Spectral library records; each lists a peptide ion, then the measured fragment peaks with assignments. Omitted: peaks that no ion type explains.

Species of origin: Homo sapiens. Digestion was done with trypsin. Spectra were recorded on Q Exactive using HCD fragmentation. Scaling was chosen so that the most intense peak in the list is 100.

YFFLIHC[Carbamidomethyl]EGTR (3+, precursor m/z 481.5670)
120.08 = 64 imm F
136.08 = 100 imm Y
158.09 = 3 y(1)-NH3
175.12 = 13 y(1)
223.15 = 4 int. IH-CO
233.16 = 28 int. FL-CO
251.15 = 9 int. IH
261.16 = 18 int. FL
267.15 = 17 int. FF-CO
283.14 = 46 a(2)
295.14 = 14 int. FF
298.10 = 5 int. HC[Carbamidomethyl]
311.14 = 6 b(2)
333.19 = 11 y(3)
380.16 = 55 y(6)++
408.23 = 4 int. FFL
436.71 = 13 y(7)++
462.23 = 9 y(4)
493.25 = 8 y(8)++
566.78 = 12 y(9)++
622.26 = 43 y(5)
759.32 = 45 y(6)
872.40 = 21 y(7)
985.49 = 7 y(8)
How sure: 99%

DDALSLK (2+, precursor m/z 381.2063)
129.10 = 47 y(1)-H2O
130.09 = 37 y(1)-NH3
147.11 = 80 y(1)
157.13 = 13 int. AL-CO
159.08 = 21 int. DA-CO
173.13 = 32 int. LS-CO
185.13 = 17 int. AL
187.07 = 5 int. DA
201.12 = 21 int. LS
203.07 = 77 a(2)
231.06 = 86 b(2)
242.19 = 7 y(2)-H2O
254.15 = 18 int. ALS-H2O
260.20 = 53 y(2)
272.16 = 28 int. ALS
274.10 = 5 a(3)
300.15 = 4 int. DAL
302.10 = 18 b(3)
329.22 = 6 y(3)-H2O
347.23 = 100 y(3)
442.30 = 8 y(4)-H2O
460.31 = 58 y(4)
513.34 = 9 y(5)-H2O
531.35 = 99 y(5)
628.37 = 4 y(6)-H2O
646.38 = 19 y(6)
How sure: 99%

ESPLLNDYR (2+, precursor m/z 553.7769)
136.08 = 26 imm Y
175.12 = 35 y(1)
189.09 = 12 a(2)
199.07 = 10 b(2)-H2O
296.12 = 24 b(3)-H2O
324.23 = 7 int. PLL
332.16 = 7 y(5)-NH3++
338.18 = 100 y(2)
409.21 = 7 b(4)-H2O
445.74 = 21 y(7)++
567.25 = 36 y(4)
680.33 = 80 y(5)
793.42 = 33 y(6)
890.47 = 28 y(7)
How sure: 99%

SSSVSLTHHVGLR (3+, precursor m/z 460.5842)
147.08 = 57 a(2)
157.06 = 39 b(2)-H2O
159.11 = 55 int. SV-CO
173.13 = 52 int. SL-CO
175.07 = 43 b(2)
175.12 = 46 y(1)
187.11 = 38 int. SV
187.14 = 19 int. LT-CO
201.12 = 26 int. SL
215.14 = 25 int. LT
239.12 = 11 int. TH
244.09 = 31 b(3)-H2O
256.13 = 17 int. SSV-H2O
274.14 = 13 int. SSV
291.18 = 21 y(5)++
345.22 = 45 y(3)
359.71 = 46 y(6)++
401.23 = 13 y(7)-H2O++
410.23 = 41 y(7)++
444.29 = 50 y(4)
466.77 = 18 y(8)++
501.28 = 12 y(9)-H2O++
510.29 = 88 y(9)++
581.35 = 100 y(5)
603.34 = 35 y(11)++
646.86 = 12 y(12)++
718.41 = 47 y(6)
819.45 = 50 y(7)
932.54 = 13 y(8)
1019.58 = 28 y(9)
How sure: 99%

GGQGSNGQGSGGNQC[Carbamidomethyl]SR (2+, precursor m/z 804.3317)
175.12 = 13 y(1)
186.09 = 8 int. GQ
243.11 = 7 b(3)
262.15 = 18 y(2)
300.13 = 11 b(4)
316.13 = 6 int. GSNG
370.14 = 8 b(5)-NH3
387.16 = 5 b(5)
422.18 = 15 y(3)
484.18 = 11 b(6)-NH3
550.24 = 10 y(4)
664.29 = 11 y(5)
674.77 = 9 y(14)-NH3++
721.31 = 14 y(6)
778.33 = 50 y(7)
865.36 = 23 y(8)
905.35 = 11 y(9)-NH3
922.38 = 100 y(9)
1050.43 = 21 y(10)
1090.44 = 12 y(11)-NH3
1107.46 = 45 y(11)
1221.51 = 13 y(12)
1348.52 = 10 y(14)-NH3
1365.57 = 11 y(14)
How sure: 99%